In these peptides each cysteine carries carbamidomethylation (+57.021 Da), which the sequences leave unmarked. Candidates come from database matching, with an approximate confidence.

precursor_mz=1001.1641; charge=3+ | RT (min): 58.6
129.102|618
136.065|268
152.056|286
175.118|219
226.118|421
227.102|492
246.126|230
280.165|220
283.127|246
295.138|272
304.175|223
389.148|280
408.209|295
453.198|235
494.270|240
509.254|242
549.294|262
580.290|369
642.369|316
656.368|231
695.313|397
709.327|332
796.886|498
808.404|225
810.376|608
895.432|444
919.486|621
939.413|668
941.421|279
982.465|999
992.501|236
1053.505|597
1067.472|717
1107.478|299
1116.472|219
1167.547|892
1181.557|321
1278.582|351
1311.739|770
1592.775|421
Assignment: KLPEPEPQPLS[Phospho]LPSLQNASSLDATSSSK
Estimated confidence: fairly high
Modifications: phosphorylation on S11 | Monoisotopic mass: 3000.4693 Da | Cleavages seen: 11 of 27 | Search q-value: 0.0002 | Protein's organism: Homo sapiens
Marked peaks:
129.102|618 (y1-H2O)
136.065|268 (?)
152.056|286 (?)
175.118|219 (?)
226.118|421 (int PQ)
227.102|492 (int PE)
246.126|230 (y5-H2O²⁺)
280.165|220 (?)
283.127|246 (?)
295.138|272 (?)
304.175|223 (?)
389.148|280 (?)
408.209|295 (y4)
453.198|235 (int PEPE)
494.270|240 (?)
509.254|242 (y5)
549.294|262 (?)
580.290|369 (y6)
642.369|316 (?)
656.368|231 (b12-H3PO4²⁺)
695.313|397 (y7)
709.327|332 (?)
796.886|498 (y16²⁺)
808.404|225 (y8)
810.376|608 (?)
895.432|444 (y9)
919.486|621 (b8)
939.413|668 (?)
941.421|279 (?)
982.465|999 (y10)
992.501|236 (?)
1053.505|597 (y11)
1067.472|717 (?)
1107.478|299 (?)
1116.472|219 (?)
1167.547|892 (y12)
1181.557|321 (?)
1278.582|351 (y13-NH3)
1311.739|770 (b12-H3PO4)
1592.775|421 (y16)

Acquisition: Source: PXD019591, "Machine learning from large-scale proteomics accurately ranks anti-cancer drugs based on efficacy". Sampled organism(s): Homo sapiens. For digestion, trypsin was used. Which instrument? Q Exactive Plus.